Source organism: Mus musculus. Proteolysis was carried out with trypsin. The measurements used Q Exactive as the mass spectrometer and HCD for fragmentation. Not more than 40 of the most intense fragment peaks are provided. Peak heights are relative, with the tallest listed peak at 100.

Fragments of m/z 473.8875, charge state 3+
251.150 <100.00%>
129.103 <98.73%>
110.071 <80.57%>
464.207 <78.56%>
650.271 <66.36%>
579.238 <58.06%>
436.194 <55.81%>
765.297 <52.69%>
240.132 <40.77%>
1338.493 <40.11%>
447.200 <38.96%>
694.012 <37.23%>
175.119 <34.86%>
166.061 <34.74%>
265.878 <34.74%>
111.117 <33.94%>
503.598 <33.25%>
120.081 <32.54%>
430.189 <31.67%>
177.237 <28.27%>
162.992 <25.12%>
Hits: {"LHFEKDADSSDR": "near certain"}
Theoretical neutral mass: 1418.6426 Da | Share of listed intensity explained: 61% | Organism: Mus musculus
Explained peaks: {"immonium H": 110.07, "immonium F": 120.08, "y1+": 175.12, "b2+": 251.15, "internal-KDAD": 430.19, "y11+++": 436.19, "y8++": 447.20, "y4+": 464.21, "y5+": 579.24, "y6+": 650.27, "y7+": 765.30}